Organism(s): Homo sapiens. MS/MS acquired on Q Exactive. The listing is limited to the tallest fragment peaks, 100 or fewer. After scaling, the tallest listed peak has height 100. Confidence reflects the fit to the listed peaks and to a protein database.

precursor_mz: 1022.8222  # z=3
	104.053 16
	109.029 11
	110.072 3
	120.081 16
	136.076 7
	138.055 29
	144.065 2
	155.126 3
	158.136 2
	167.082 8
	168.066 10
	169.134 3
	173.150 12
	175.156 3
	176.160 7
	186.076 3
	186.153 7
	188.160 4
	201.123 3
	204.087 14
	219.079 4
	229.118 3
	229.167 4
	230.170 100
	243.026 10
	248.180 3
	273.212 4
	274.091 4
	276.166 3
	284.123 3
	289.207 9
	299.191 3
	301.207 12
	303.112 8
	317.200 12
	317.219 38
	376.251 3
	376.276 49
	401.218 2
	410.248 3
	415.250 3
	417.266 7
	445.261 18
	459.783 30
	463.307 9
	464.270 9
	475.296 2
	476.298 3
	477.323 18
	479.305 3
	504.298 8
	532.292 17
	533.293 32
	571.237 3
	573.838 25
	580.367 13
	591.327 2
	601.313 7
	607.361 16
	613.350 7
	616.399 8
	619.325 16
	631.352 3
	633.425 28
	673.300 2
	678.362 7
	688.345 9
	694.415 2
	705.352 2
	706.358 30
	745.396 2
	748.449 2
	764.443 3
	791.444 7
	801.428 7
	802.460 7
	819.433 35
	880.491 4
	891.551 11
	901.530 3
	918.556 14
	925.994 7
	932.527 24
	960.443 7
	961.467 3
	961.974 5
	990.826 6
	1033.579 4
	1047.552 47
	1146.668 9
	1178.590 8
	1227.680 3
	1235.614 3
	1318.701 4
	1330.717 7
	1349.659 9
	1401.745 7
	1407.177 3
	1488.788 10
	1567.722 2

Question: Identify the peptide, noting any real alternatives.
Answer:
1. (tmt)-SQSSSLLDMGNMSAS(ph)DLDVADRTK(tmt), probability 95%

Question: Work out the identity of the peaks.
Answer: {"y1": 376.28, "y2": 477.32, "y3": 633.43, "y3++": 317.22, "y4": 748.45, "y5++": 410.25, "y6": 918.56, "y6++": 459.78, "y7": 1033.58, "y8": 1146.67, "y8++": 573.84, "y9++": 631.35, "b1": 317.20, "b2": 445.26, "b3": 532.29, "b4": 619.33, "b5": 706.36, "b6": 819.43, "b7": 932.53, "b8": 1047.55, "b9": 1178.59, "b10": 1235.61, "b11": 1349.66, "b13": 1567.72, "y3-NH3": 616.40, "y5-NH3": 802.46, "y6-NH3": 901.53, "y10-H3PO4": 1330.72, "y11-H3PO4": 1401.75, "y12-H3PO4": 1488.79, "y16-H3PO4++": 961.47, "b4-H2O": 601.31, "b5-H2O": 688.35, "b6-H2O": 801.43, "a1": 289.21, "a2": 417.27, "a3": 504.30, "a4": 591.33, "a5": 678.36, "a6": 791.44, "int. SL": 201.12, "int. MS": 219.08, "int. LD": 229.12, "int. MGN": 303.11, "immonium M": 104.05, "intact tag": 230.17, "y16-H3PO4++ isotope": 961.97}

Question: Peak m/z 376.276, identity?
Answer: The signal at m/z 376.276 is annotated y1: the last residue (K), charge 1+.